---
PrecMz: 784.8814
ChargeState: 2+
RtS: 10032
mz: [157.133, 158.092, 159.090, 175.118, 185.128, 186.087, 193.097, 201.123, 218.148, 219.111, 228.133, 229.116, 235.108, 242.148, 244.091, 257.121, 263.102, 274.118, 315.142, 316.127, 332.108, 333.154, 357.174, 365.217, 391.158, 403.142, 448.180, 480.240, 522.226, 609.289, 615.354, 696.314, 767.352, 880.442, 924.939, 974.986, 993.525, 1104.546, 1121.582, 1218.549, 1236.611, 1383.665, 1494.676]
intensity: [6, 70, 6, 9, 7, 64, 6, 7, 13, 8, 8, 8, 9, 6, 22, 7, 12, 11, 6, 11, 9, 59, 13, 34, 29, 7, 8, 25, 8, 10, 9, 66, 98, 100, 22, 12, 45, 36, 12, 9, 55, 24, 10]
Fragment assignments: internal LA-CO (157.133) | a_2 (158.092) | internal LA (185.128) | b_2 (186.087) | y_2-NH3 (201.123) | y_2 (218.148) | internal AF (219.111) | internal FD-CO (235.108) | internal QL (242.148) | internal DQ (244.091) | internal FD (263.102) | b_3-H2O (315.142) | b_3-NH3 (316.127) | internal SED (332.108) | b_3 (333.154) | internal DQL (357.174) | y_3 (365.217) | internal FDQ (391.158) | internal ASED (403.142) | b_4 (448.180) | y_4 (480.240) | y_5 (609.289) | y_6 (696.314) | y_7 (767.352) | y_8 (880.442) | y_9 (993.525) | y_10-NH3 (1104.546) | y_10 (1121.582) | y_11 (1236.611) | y_12 (1383.665)
Rank 1: NAFDQLLASEDFAK
Assignment confidence: secure, 99%
Modifications: none
Chemical formula: C70H105N17O24
Explained intensity: 87%
Bonds covered: 11 of 13
Organism: Pseudomonas aeruginosa
Precursor neutral mass: 1567.748 Da
Order taken from the database: N1-A2, A13-K14

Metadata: The sample under study is from Pseudomonas aeruginosa PAO1. Recorded for this sample: material: cells; medium: M9 minimal medium; time: 16 h (mid-log phase). Protease for the digest: trypsin. MS/MS acquired on Q Exactive.